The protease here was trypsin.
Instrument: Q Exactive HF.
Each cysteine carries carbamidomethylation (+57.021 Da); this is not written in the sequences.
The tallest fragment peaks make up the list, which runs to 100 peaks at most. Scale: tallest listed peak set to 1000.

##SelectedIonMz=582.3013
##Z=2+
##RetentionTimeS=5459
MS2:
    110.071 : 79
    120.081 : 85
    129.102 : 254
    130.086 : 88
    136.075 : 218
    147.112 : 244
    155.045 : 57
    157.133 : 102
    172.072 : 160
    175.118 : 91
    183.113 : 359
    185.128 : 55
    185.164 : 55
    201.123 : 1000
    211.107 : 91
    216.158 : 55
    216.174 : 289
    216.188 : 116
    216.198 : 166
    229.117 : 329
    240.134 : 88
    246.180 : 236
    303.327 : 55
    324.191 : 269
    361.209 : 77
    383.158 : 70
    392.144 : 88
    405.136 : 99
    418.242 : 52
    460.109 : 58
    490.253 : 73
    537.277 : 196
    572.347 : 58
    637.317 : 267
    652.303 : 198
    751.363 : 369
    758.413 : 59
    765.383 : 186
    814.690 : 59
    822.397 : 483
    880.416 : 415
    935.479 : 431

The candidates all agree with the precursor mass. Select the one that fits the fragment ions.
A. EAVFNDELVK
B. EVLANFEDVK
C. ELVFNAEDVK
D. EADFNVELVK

B - EVLANFEDVK. b and y ions matched: 2 for A, 9 for B, 5 for C and 2 for D.

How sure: almost certain, 99%
Peak assignments: 120.081 -> imm. F, 129.102 -> y1-H2O, 130.086 -> y1-NH3, 147.112 -> y1, 157.133 -> int. LA-CO, 185.128 -> int. LA, 201.123 -> a2, 211.107 -> b2-H2O, 229.117 -> b2, 246.180 -> y2, 324.191 -> b3-H2O, 361.209 -> y3, 392.144 -> int. FED, 490.253 -> y4, 637.317 -> y5, 751.363 -> y6, 822.397 -> y7, 935.479 -> y8